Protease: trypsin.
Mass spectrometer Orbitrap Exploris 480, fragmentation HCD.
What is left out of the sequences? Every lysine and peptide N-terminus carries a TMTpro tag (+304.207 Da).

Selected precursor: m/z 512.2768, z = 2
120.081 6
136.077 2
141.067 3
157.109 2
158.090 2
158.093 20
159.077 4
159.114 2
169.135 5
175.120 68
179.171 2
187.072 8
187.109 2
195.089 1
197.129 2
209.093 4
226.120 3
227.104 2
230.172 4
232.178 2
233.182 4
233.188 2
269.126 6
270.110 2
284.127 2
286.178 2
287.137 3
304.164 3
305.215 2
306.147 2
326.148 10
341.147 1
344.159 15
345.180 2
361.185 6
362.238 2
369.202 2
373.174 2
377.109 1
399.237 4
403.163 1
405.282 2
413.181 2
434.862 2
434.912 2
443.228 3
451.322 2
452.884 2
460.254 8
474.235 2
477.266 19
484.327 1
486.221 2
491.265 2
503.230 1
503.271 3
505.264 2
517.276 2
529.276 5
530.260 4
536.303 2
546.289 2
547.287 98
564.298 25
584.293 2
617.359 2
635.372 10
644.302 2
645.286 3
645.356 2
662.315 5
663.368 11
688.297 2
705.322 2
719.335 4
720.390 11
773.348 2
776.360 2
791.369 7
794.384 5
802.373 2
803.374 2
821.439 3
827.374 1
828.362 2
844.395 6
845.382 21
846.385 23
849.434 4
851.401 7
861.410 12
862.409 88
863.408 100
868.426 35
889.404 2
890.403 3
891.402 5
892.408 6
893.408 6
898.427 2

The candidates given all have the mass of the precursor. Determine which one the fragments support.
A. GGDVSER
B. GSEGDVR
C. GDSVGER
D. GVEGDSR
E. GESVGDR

GDSVGER, listed as C.

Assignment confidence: 99%
Annotated peaks:
- y5, 547.287
- y1, 175.120
- b3, 564.298
- y1-NH3, 158.093
- b2, 477.266
- y3-NH3, 344.159
- b4, 663.368
- b5, 720.390
- a4, 635.372
- y4, 460.254
- y3, 361.185
- y5-H2O, 529.276
- y6, 662.315
- b6, 849.434
- y5-NH3, 530.260
- y2-NH3, 287.137
- precursor-H2O(2+), 503.271
- y2, 304.164
- y4-NH3, 443.228
- y6-NH3, 645.286
- a6, 821.439
- b3-H2O, 546.289
- y1-H2O, 157.109
- b1, 362.238
- b4-H2O, 645.356
- internal SVGE, 373.174
- y6-H2O, 644.302
- tag ion, 305.215
- a3, 536.303